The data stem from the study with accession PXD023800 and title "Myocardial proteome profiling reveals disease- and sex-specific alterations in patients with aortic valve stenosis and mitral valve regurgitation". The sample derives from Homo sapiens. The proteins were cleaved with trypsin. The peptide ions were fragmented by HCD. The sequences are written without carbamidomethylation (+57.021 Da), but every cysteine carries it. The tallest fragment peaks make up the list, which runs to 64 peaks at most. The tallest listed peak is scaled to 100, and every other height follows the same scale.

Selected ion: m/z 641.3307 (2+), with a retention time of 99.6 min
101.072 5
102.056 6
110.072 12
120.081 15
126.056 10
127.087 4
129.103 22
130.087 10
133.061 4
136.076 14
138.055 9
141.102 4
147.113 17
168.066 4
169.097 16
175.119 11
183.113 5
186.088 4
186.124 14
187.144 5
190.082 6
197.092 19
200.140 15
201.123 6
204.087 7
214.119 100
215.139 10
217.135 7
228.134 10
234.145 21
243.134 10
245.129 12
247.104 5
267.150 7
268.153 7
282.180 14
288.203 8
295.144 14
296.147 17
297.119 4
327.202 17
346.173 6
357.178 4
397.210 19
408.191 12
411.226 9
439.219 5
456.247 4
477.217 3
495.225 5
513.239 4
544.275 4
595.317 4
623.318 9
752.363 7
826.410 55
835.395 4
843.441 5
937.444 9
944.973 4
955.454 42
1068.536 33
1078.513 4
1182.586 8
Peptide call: VNLEGQPFYSK [very strong, 99%]
Precursor mass error: +5.3 ppm; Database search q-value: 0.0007; From protein: LIM domain-binding protein 3 (LDB3, O75112); Species: Homo sapiens; Measured neutral mass: 1280.647 Da; Peptide ends: one end was not made by the enzyme; Order taken from the database: G5-P7
Fragment assignments: 147.113 is y1, 234.145 is y2, 397.210 is y3, 544.275 is y4, 826.410 is y7, 955.454 is y8, 1068.536 is y9, 1182.586 is y10, 214.119 is b2, 327.202 is b3, 456.247 is b4, 129.103 is y1-H2O, 130.087 is y1-NH3, 752.363 is y6-NH3, 937.444 is y8-H2O, 197.092 is b2-NH3, 439.219 is b4-NH3, 623.318 is b6-H2O, 186.124 is a2, 186.088 is int. GQ, 200.140 is int. NL-CO, 215.139 is int. LE-CO, 217.135 is int. PF-CO, 228.134 is int. NL, 243.134 is int. LE, 245.129 is int. PF, 357.178 is int. NLE, 408.191 is int. PFY, 495.225 is int. PFYS, 101.072 is imm. Q, 102.056 is imm. E, 120.081 is imm. F, 136.076 is imm. Y